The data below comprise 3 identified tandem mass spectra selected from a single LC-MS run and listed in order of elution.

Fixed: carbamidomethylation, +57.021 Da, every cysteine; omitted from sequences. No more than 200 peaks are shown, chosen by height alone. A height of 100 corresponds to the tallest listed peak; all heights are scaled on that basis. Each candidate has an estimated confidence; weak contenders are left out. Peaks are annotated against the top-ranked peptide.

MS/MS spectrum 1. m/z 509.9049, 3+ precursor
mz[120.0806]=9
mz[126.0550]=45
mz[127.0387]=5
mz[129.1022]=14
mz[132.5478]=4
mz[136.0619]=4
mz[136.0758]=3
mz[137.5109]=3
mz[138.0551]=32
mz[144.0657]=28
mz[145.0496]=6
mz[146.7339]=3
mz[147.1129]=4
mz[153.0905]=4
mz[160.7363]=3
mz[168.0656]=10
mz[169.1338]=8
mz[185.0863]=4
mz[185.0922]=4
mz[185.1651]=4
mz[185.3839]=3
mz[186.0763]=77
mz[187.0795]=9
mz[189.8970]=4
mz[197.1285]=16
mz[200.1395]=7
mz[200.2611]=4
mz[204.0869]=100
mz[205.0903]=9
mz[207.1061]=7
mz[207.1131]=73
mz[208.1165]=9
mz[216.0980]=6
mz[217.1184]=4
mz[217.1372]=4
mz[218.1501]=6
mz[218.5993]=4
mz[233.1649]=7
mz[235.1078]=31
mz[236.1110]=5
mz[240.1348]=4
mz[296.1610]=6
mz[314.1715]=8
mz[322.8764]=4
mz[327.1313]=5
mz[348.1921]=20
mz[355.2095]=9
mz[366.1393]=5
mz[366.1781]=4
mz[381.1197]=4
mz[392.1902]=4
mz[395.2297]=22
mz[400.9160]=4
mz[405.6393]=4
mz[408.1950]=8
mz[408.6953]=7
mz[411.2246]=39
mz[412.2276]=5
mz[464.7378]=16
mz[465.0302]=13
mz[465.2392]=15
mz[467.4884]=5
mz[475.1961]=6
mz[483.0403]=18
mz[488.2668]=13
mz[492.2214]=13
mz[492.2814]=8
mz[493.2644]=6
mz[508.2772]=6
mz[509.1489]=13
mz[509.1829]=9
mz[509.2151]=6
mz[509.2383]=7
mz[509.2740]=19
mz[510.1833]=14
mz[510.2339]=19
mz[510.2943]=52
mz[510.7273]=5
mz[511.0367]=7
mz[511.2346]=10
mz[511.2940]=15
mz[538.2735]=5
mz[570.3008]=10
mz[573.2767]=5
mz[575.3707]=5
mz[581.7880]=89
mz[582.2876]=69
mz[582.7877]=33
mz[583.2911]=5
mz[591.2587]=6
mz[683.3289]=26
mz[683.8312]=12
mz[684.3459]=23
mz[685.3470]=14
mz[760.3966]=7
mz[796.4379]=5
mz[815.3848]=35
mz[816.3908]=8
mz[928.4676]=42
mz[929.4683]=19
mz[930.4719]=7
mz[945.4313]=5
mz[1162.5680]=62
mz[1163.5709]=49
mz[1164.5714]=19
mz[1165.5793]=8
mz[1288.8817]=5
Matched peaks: 147.1129 = y1 +K, 218.1501 = y2 +A, 355.2095 = y3 +H, 570.3008 = y5 +SQ, 684.3459 = y6 +N, 815.3848 = y7 +M, 408.1950 = y7++, 928.4676 = y8 +L, 464.7378 = y8++, 538.2735 = y9++ +F, 235.1078 = b2 +SF, 348.1921 = b3 +L, 945.4313 = b8, 129.1022 = y1-H2O, 200.1395 = y2-H2O, 207.1131 = a2, 138.0551 = HexNAc fragment, 144.0657 = HexNAc fragment, 168.0656 = HexNAc-2H2O, 186.0763 = HexNAc-H2O, 204.0869 = HexNAc, 366.1393 = HexHexNAc, 581.7880 = Y0++, 683.3289 = Y1++, 1162.5680 = Y0, 216.0980 = int. SQ, 120.0806 = Imm-F, 187.0795 = HexNAc-H2O M+1, 205.0903 = HexNAc M+1, 208.1165 = a2 M+1, 236.1110 = b2 M+1, 408.6953 = y7++ M+1, 465.2392 = y8++ M+1, 582.2876 = Y0++ M+1, 582.7877 = Y0++ M+2, 583.2911 = Y0++ M+3, 683.8312 = Y1++ M+1, 685.3470 = y6 M+1, 816.3908 = y7 M+1, 929.4683 = y8 M+1, 930.4719 = y8 M+2, 1163.5709 = Y0 M+1, 1164.5714 = Y0 M+2, 1165.5793 = Y0 M+3
Best match: SFLMNSQHAK with O-linked sugar of composition HexNAc1Hex1 (+365.132 Da) (unlocalised) (90%)
Neutral mass: 1526.693 Da

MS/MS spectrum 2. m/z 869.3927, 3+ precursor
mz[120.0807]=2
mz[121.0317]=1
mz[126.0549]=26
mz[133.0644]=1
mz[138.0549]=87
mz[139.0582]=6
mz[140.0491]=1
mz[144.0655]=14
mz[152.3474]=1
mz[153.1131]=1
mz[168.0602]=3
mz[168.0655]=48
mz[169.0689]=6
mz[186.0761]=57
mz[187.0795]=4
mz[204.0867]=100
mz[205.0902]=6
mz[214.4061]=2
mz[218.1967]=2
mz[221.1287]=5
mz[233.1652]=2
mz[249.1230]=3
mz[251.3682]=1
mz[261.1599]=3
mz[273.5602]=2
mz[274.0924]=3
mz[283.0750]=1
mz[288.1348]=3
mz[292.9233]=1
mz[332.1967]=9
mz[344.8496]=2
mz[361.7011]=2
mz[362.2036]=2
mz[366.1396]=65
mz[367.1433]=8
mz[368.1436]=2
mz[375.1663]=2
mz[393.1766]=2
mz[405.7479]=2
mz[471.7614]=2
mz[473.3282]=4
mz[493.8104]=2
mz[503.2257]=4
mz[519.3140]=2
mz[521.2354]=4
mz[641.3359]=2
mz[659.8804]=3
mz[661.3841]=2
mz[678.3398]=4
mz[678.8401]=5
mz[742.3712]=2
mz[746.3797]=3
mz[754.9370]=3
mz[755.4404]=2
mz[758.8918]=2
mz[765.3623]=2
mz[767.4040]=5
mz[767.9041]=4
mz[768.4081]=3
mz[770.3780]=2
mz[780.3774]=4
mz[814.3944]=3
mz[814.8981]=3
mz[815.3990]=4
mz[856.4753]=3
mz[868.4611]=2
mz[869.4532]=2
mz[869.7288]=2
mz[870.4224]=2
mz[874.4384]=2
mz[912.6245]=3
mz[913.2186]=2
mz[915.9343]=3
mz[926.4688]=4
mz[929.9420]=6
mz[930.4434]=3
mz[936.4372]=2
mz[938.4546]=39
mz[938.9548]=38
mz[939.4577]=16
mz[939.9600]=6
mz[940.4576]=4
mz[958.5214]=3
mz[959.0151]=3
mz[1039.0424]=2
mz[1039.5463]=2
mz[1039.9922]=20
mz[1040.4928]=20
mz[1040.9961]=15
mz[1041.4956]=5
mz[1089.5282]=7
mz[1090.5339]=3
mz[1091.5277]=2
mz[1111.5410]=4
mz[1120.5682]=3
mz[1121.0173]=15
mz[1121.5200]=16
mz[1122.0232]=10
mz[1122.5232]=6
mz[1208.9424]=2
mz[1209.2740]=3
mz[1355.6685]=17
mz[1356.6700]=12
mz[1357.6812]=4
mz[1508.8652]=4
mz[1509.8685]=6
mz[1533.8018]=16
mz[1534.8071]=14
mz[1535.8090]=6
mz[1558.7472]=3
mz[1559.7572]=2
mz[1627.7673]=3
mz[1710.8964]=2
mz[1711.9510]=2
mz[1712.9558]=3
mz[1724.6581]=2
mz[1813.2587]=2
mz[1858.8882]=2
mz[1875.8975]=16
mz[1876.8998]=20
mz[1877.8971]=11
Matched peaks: 332.1967 = y3 +ANK, 641.3359 = y6 +HAT, 770.3780 = y7 +E, 926.4688 = y9 +GV, 1111.5410 = y11 +GQ, 1355.6685 = y13 +PF, 678.3398 = y13++, 742.3712 = y14++ +Q, 1627.7673 = y16 +GS, 814.3944 = y16++, 249.1230 = b2 +FT, 393.1766 = b4 +GS, 521.2354 = b5 +Q, 765.3623 = b7 +PF, 288.1348 = b3-H2O, 375.1663 = b4-H2O, 503.2257 = b5-H2O, 221.1287 = a2, 138.0549 = HexNAc fragment, 144.0655 = HexNAc fragment, 168.0655 = HexNAc-2H2O, 186.0761 = HexNAc-H2O, 204.0867 = HexNAc, 366.1396 = HexHexNAc, 938.4546 = Y0++, 1039.9922 = Y1++, 1875.8975 = Y0, 120.0807 = Imm-F, 139.0582 = HexNAc fragment M+1, 169.0689 = HexNAc-2H2O M+1, 187.0795 = HexNAc-H2O M+1, 205.0902 = HexNAc M+1, 367.1433 = HexHexNAc M+1, 368.1436 = HexHexNAc M+2, 678.8401 = y13++ M+1, 814.8981 = y16++ M+1, 815.3990 = y16++ M+2, 938.9548 = Y0++ M+1, 939.4577 = Y0++ M+2, 939.9600 = Y0++ M+3, 1040.4928 = Y1++ M+1, 1040.9961 = Y1++ M+2, 1041.4956 = Y1++ M+3, 1356.6700 = y13 M+1, 1357.6812 = y13 M+2, 1876.8998 = Y0 M+1, 1877.8971 = Y0 M+2
Best match: FTGSQPFGQGVEHATANK plus O-linked sugar of composition HexNAc2Hex2 (+730.264 Da), site not determined (90%)
Neutral mass: 2605.156 Da

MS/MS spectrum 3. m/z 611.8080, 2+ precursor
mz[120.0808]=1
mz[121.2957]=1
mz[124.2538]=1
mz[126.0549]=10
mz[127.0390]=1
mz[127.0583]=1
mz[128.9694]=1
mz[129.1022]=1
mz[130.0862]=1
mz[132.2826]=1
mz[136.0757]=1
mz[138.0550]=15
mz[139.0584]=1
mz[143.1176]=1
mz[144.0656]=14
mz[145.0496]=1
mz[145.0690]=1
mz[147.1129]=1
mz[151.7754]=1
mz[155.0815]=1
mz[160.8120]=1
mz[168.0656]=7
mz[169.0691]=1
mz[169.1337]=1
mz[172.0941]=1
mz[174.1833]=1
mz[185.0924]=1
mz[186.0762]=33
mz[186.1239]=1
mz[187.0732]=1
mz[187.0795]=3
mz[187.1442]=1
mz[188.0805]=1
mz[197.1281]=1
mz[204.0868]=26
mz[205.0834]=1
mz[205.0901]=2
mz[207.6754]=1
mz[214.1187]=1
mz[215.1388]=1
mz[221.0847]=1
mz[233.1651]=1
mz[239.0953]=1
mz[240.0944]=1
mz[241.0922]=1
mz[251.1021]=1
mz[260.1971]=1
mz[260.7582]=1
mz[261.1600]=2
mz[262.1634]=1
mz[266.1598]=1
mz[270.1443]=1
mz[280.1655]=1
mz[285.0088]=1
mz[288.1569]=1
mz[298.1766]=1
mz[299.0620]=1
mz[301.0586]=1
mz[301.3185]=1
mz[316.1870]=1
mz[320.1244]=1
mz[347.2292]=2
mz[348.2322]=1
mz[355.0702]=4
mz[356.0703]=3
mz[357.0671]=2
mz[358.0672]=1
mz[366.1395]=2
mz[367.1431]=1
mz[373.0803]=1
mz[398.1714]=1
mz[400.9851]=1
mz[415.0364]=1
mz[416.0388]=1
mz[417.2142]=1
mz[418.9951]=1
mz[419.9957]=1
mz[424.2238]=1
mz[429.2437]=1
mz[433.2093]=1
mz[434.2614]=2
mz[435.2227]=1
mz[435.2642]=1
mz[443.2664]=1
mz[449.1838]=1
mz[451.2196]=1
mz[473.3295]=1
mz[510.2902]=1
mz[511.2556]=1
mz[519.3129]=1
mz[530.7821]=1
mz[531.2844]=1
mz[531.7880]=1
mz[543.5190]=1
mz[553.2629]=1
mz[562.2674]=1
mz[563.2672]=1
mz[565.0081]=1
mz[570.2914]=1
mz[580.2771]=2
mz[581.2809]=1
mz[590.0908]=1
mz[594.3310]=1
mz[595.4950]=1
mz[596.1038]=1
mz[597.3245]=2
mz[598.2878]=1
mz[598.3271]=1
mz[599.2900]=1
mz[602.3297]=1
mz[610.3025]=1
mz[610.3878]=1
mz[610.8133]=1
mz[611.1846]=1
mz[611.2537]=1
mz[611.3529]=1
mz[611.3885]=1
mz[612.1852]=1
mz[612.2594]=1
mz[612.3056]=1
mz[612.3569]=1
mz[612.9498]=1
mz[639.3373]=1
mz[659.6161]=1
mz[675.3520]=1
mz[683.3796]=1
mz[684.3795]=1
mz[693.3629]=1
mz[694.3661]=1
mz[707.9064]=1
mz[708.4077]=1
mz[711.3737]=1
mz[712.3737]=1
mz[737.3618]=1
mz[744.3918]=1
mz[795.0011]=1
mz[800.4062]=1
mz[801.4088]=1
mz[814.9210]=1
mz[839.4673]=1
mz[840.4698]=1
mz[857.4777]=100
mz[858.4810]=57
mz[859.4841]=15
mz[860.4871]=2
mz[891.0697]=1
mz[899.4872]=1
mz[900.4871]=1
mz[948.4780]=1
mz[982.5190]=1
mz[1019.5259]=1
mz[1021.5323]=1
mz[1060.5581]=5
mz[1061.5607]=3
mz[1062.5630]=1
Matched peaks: 347.2292 = y3 +SIK, 434.2614 = y4 +S, 597.3245 = y5 +Y, 261.1600 = b2 +IF, 129.1022 = y1-H2O, 580.2771 = b5-H2O, 693.3629 = b6-H2O, 233.1651 = a2, 138.0550 = HexNAc fragment, 144.0656 = HexNAc fragment, 168.0656 = HexNAc-2H2O, 186.0762 = HexNAc-H2O, 204.0868 = HexNAc, 366.1395 = HexHexNAc, 857.4777 = Y0, 1060.5581 = Y1, 251.1021 = int. YS, 270.1443 = int. SSI-H2O, 288.1569 = int. SSI, 398.1714 = int. FYS, 451.2196 = int. YSSI, 139.0584 = HexNAc fragment M+1, 145.0690 = HexNAc fragment M+1, 169.0691 = HexNAc-2H2O M+1, 187.0795 = HexNAc-H2O M+1, 188.0805 = HexNAc-H2O M+2, 205.0901 = HexNAc M+1, 262.1634 = b2 M+1, 348.2322 = y3 M+1, 367.1431 = HexHexNAc M+1, 435.2642 = y4 M+1, 581.2809 = b5-H2O M+1, 598.3271 = y5 M+1, 694.3661 = b6-H2O M+1, 858.4810 = Y0 M+1, 859.4841 = Y0 M+2, 860.4871 = Y0 M+3, 1061.5607 = Y1 M+1, 1062.5630 = Y1 M+2
Best match: IFYSSIK + O-linked sugar of composition HexNAc1Hex1 (+365.132 Da) (site open) (90%)
Neutral mass: 1221.601 Da

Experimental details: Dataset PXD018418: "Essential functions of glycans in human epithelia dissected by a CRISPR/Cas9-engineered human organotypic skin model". Sampled organism(s): Homo sapiens. Human N/TERT-1 keratinocytes, used to build CRISPR/Cas9-engineered organotypic skin tissues, were profiled for O-GalNAc glycoproteome. Digests were desialylated, enriched by Jacalin lectin weak affinity chromatography and fractionated at high pH before ETD/HCD analysis. Cell lysis in RapiGest, reduction/alkylation, trypsin/chymotrypsin/Glu-C digestion, C18 cleanup, neuraminidase, Jacalin LWAC enrichment of O-GalNAc glycopeptides, high-pH reversed-phase fractionation; Orbitrap Fusion Lumos with ETD/HCD. Sample conditions: run type: fraction series; strain: N/TERT-1 keratinocytes; material: cells; medium: Keratinocyte Serum-free Medium; extract: Jacalin LWAC O-GalNAc glycopeptide enrichment after neuraminidase; fraction: high pH fraction 3. Digest: trypsin. Acquired on Orbitrap Fusion Lumos.